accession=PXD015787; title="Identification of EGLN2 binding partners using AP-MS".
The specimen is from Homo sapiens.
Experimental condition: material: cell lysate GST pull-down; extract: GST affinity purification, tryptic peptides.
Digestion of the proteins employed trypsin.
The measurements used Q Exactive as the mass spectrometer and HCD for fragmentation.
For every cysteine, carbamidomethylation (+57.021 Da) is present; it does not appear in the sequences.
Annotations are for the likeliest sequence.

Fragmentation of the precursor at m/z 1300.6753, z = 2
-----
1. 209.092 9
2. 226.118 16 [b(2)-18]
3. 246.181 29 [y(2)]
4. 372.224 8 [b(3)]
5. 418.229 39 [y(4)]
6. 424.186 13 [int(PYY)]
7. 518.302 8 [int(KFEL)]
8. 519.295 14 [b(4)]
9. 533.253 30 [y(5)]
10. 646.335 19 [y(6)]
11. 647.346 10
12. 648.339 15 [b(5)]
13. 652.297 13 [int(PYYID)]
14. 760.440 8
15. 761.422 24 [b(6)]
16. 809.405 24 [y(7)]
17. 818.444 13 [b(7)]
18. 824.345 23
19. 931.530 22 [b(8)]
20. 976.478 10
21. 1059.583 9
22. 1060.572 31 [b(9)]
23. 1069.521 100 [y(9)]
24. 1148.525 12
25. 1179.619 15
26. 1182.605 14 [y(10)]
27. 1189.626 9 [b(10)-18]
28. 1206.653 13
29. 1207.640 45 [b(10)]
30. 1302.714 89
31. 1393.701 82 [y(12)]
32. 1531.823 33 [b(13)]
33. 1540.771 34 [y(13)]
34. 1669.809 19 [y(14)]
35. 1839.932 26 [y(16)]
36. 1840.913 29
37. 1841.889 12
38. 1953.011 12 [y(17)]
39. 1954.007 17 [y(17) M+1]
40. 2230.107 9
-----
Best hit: N[Deamidated]KKFELGLEFPNLPYYIDGDVK [70%]
Precursor neutral mass: 2599.336 Da